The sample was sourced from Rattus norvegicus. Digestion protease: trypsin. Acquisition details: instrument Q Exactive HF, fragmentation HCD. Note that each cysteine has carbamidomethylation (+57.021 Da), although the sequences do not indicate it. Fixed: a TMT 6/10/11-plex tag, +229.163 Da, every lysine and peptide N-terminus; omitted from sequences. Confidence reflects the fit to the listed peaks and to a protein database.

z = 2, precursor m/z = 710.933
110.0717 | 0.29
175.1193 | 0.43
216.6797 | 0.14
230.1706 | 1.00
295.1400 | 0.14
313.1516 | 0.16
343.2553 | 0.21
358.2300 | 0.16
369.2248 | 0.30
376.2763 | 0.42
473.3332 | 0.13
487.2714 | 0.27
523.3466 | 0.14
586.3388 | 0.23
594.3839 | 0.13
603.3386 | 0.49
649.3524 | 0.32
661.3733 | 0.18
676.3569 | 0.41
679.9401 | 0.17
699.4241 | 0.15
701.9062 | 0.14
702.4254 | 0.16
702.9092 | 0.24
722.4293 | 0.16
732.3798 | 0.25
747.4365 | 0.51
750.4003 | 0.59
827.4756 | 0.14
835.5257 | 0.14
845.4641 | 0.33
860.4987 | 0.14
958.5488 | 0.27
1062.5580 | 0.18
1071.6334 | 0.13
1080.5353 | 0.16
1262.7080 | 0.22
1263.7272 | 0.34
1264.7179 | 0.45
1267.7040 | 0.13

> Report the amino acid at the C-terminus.
Lysine, K.

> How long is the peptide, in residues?
The peptide has 8 residues.

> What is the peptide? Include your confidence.
QEVLQAFK
Match confidence: secure

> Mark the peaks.
376.2763 y1+, 523.3466 y2+, 594.3839 y3+, 722.4293 y4+, 835.5257 y5+, 358.2300 b1+, 487.2714 b2+, 586.3388 b3+, 699.4241 b4+, 827.4756 b5+, 702.4254 precursor-NH3++, 230.1706 tag ion
Further peaks fit a co-eluting peptide: SFGQTPSQLLIEPHPPR, charge 3, m/z 711.73; its peaks: 175.1193 y1+, 369.2248 y3+, 603.3386 y5+, 649.3524 b4+, 732.3798 y6+, 750.4003 b5+, 845.4641 y7+, 958.5488 y8+, 1071.6334 y9+